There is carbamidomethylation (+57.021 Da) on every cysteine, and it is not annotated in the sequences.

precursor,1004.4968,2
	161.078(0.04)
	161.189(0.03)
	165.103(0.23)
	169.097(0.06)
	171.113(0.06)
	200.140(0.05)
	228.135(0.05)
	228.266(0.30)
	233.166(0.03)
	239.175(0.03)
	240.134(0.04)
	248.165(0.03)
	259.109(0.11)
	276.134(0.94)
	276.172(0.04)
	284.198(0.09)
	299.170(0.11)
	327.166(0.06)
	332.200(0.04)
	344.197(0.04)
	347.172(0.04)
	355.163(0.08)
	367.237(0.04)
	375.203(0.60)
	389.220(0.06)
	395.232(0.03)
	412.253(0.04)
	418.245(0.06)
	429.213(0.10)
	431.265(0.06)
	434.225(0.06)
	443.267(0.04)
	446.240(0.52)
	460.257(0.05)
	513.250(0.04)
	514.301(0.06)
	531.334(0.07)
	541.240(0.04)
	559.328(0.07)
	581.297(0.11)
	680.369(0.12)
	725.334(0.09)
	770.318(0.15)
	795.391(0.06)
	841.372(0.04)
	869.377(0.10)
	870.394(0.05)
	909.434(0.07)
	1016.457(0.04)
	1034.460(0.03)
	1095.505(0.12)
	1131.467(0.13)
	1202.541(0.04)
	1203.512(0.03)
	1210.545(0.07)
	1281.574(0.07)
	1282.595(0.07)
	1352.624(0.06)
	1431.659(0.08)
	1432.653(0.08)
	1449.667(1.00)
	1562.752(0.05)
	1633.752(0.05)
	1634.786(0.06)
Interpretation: FQVAIPAADWNDVFDATK, 0.99
Molecular formula: C93H134N22O28
Calculated mass: 2006.9738 Da
Precursor error: +2.6 ppm
Measured neutral mass: 2006.979 Da
Marked peaks:
internal-PA 169.097
internal-VA 171.113
internal-QV-CO 200.140
internal-QV 228.135
internal-PAA 240.134
y2+ 248.165
b2-NH3+ 259.109
b2+ 276.134
internal-VAI 284.198
internal-QVA 299.170
internal-PAAD 355.163
b3+ 375.203
internal-QVAI 412.253
a4+ 418.245
b4-NH3+ 429.213
y4+ 434.225
b4+ 446.240
a5+ 531.334
internal-PAADW 541.240
b5+ 559.328
y5+ 581.297
y6+ 680.369
y13++ 725.334
y7+ 795.391
y8+ 909.434
y9+ 1095.505
y10+ 1210.545
y11+ 1281.574
y12+ 1352.624
y13-H2O+ 1431.659
y13-NH3+ 1432.653
y13+ 1449.667
y14+ 1562.752

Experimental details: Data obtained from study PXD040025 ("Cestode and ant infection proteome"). Organism of origin: Temnothorax nylanderi. The protease here was trypsin. Mass spectrometer: Q Exactive HF. Fragmentation method: HCD.